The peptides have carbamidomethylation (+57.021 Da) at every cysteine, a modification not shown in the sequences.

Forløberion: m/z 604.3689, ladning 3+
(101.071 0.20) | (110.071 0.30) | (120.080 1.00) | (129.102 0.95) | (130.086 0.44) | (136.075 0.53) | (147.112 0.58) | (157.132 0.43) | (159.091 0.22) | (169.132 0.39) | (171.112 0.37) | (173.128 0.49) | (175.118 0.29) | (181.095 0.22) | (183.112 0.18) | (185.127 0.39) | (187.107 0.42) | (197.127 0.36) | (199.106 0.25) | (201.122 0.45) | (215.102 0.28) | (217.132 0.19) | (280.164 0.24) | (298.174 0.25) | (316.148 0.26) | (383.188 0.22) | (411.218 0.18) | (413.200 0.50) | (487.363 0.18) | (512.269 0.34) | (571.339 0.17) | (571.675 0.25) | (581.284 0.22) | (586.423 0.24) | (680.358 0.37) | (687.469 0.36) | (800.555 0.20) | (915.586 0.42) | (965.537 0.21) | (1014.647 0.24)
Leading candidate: VPTVDVSVVDLTVKLVK
Confidence in the match: 99%
Mods: none; Chemical formula: C83H147N19O25; Error: +1.8 ppm; Bond coverage: 11 of 16; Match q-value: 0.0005; Residues the ladder does not order: V4-D5, V6-V8, K14-V16
Peak annotations:
y1: 147.112
y4: 487.363
y5: 586.423
y6: 687.469
y7: 800.555
y8: 915.586
y9: 1014.647
y16+++: 571.339
b2: 197.127
b3: 298.174
b5: 512.269
y1-H2O: 129.102
y1-NH3: 130.086
b3-H2O: 280.164
b7-H2O: 680.358
a2: 169.132
int(TVD): 316.148
int(PTVD): 413.200
y16+++ isotope: 571.675

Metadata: Peptides were generated by digestion with trypsin. Measured on Q Exactive (HCD).